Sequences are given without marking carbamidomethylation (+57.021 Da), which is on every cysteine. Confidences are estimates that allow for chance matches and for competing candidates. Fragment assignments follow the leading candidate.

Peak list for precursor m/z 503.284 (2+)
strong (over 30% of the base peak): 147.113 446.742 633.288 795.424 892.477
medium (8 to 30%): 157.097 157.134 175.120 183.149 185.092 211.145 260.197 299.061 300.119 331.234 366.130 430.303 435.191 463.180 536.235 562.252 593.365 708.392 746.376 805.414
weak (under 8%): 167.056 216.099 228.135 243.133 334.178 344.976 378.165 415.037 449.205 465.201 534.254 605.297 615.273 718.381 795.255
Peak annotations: 147.113 (y1 +K), 260.197 (y2 +I), 331.234 (y3 +A), 430.303 (y4 +V), 593.365 (y5 +Y), 708.392 (y6 +D), 795.424 (y7 +S), 892.477 (y8 +P), 446.742 (y8 2+), 211.145 (b2 +IP), 746.376 (b7), 183.149 (a2), 718.381 (a7), 157.097 (int PS-CO), 185.092 (int PS), 300.119 (int PSD), 334.178 (int YVA), 366.130 (int SDY), 378.165 (int DYV), 449.205 (int DYVA), 463.180 (int PSDY), 465.201 (int SDYV), 562.252 (int PSDYV), 633.288 (int PSDYVA)
Hits:
1) IPSDYVAIK (prob. 0.99)
Modified residues: none
Matched intensity: 82%
Cleavages seen: 8 of 8
Source protein: Carbamoyl-phosphate synthase [ammonia], mitochondrial (Cps1, P07756)
Position in protein: 1301-1309
Specificity: one end was not made by the enzyme
Order not shown by the fragments: none

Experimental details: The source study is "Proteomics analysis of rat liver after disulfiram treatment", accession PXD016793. The sample derives from Rattus norvegicus. Conditions of this sample: strain: Sprague-Dawley; material: liver; treatment: disulfiram; dose: 100 mg/kg body weight; medium: standard diet; time: 12 weeks. Cleavage enzyme: trypsin. Peptides were fragmented with HCD and the spectra were recorded on Q Exactive.